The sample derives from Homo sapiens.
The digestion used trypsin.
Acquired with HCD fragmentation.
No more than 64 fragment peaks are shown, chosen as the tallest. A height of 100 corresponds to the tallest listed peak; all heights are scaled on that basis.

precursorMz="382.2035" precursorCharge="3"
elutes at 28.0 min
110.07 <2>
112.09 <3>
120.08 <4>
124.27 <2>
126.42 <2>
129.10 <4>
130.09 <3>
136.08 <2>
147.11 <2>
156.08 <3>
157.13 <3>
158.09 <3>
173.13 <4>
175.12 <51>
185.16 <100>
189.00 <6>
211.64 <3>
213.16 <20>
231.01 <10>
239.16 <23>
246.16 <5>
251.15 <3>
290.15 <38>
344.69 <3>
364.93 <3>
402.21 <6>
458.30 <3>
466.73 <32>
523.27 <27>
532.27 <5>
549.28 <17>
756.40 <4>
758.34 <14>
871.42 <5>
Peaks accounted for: 175.12 is y(1) +R, 290.15 is y(2) +D, 532.27 is y(4) +LQ[Deamidated], 344.69 is y(5)^2+ +R, 402.21 is y(6)^2+ +D, 466.73 is y(7)^2+ +E, 523.27 is y(8)^2+ +L, 213.16 is b(2) +VL, 158.09 is y(1)-NH3, 185.16 is a(2), 112.09 is immonium R-NH3
Assignment: VLEDRLQ[Deamidated]DR (confidence 99%)
PTMs: deamidation on Q7
Molecular formula: C47H81N15O18
Calculated mass: 1143.5884 Da
Mass error: +0.2 ppm
Backbone bonds with an ion: 7 of 8
Protein's organism: Homo sapiens
Observed mass: 1143.589 Da
Order taken from the database: L6-Q7